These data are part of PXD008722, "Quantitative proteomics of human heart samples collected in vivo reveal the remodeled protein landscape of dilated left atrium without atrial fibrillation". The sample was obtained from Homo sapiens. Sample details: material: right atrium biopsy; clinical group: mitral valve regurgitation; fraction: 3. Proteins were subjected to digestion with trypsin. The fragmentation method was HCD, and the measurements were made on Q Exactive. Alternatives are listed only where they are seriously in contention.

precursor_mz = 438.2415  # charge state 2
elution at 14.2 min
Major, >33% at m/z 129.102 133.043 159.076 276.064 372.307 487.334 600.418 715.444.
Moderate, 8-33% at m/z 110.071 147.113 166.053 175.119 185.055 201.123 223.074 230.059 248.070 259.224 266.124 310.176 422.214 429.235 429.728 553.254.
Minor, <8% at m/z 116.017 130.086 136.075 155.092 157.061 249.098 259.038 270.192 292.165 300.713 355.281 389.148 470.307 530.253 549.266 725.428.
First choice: C(+57.02)DIALKR
Match confidence: 0.90
Molecular formula: C36H66N12O11S
Bonds covered: 4 of 6
Precursor neutral mass: 874.468 Da
Residues the ladder does not order: A4-K6
Assignments:
| m/z | ion |
|---|---|
| 133.043 | a1 |
| 175.119 | y1 |
| 248.070 | a2 |
| 276.064 | b2 |
| 300.713 | y5^2 |
| 389.148 | b3 |
| 429.235 | prec-H2O^2 |
| 429.728 | prec-NH3^2 |
| 470.307 | y4-NH3 |
| 487.334 | y4 |
| 600.418 | y5 |
| 715.444 | y6 |